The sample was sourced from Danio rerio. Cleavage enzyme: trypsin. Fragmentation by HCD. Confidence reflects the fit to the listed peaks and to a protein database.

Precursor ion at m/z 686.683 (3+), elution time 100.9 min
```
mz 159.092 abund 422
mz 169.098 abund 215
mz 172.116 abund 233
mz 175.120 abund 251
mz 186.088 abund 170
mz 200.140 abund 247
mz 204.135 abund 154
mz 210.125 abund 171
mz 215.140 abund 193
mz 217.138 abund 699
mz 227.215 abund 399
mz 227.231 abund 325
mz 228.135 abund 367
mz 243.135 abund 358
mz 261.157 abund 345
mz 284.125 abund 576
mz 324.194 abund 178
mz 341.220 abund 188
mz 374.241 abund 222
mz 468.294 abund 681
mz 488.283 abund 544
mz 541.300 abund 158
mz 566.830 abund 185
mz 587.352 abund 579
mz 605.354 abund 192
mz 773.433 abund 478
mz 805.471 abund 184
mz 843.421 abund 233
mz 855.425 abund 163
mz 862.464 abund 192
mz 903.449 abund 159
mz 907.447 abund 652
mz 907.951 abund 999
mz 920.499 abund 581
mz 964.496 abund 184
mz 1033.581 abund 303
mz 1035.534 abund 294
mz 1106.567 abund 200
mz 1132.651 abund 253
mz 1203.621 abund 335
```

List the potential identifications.
QVIAEGQEPADFWVNLGGK (99%)

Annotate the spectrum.
  159.09 W immonium
  169.10 internal PA
  186.09 internal GQ
  200.14 a2+
  204.14 y2+
  210.13 b2-H2O+
  228.14 b2+
  261.16 y3+
  284.13 internal PAD
  324.19 b3-NH3+
  341.22 b3+
  374.24 y4+
  488.28 y5+
  541.30 b5+
  587.35 y6+
  773.43 y7+
  855.43 b8+
  907.45 y17-NH3++
  907.95 y17-NH3++ isotope
  920.50 y8+
  1035.53 y9+
  1106.57 y10+
  1203.62 y11+

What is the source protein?
Villin-1 (vil1, F1QVU3), residues 585 to 603.

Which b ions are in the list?
b2, b3, b5 and b8.

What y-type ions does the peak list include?
y2, y3, y4, y5, y6, y7, y8, y9, y10 and y11.

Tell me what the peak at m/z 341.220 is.
The ion b3+ gives the peak at m/z 341.220; it corresponds to the first 3 residues (QVI), charge 1+.